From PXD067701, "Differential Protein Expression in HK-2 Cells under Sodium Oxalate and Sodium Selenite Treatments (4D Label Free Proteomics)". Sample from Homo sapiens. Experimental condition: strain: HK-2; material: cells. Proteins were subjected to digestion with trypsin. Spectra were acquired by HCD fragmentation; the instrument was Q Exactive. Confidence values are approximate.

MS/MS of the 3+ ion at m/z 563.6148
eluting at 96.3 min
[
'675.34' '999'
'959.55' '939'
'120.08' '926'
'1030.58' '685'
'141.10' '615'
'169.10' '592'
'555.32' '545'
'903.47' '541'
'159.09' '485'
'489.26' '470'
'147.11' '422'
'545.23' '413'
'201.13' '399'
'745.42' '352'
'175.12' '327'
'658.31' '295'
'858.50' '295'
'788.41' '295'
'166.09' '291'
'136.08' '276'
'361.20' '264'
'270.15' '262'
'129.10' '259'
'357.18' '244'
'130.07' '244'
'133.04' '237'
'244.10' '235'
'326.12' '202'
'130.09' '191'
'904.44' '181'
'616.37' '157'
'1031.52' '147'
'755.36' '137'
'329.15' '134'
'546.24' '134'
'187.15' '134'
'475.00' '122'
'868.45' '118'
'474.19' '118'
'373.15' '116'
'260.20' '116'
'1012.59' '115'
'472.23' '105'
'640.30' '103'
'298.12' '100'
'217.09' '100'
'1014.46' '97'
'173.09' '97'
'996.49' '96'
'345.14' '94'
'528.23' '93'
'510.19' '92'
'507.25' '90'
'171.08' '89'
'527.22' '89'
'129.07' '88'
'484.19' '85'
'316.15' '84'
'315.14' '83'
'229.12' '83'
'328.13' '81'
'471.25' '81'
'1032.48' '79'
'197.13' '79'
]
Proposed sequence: TDQEAIQDLWQWR
Assignment confidence: firm, 99%
Other contenders: none in contention
Modified residues: none
Monoisotopic mass: 1687.7954 Da
Explained intensity: 35%
Backbone bonds with an ion: 11 of 12
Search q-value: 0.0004
Source protein: Nucleophosmin (NPM1, P06748)
Residues: 279-291
Species: Homo sapiens
Order taken from the database: T1-D2
Fragment assignments: {"immonium W": 159.09, "y1": 175.12, "b2": 217.09, "internal QEA": 329.15, "b3": 345.14, "internal IQD": 357.18, "y2": 361.20, "y3-H2O": 471.25, "y3-NH3": 472.23, "b4": 474.19, "y3": 489.26, "y7-H2O++": 507.25, "b5-H2O": 527.22, "b5": 545.23, "b6-H2O": 640.30, "b6": 658.31, "y4": 675.34, "y5": 788.41, "y6": 903.47, "b9-H2O": 996.49, "b9": 1014.46, "y7": 1031.52}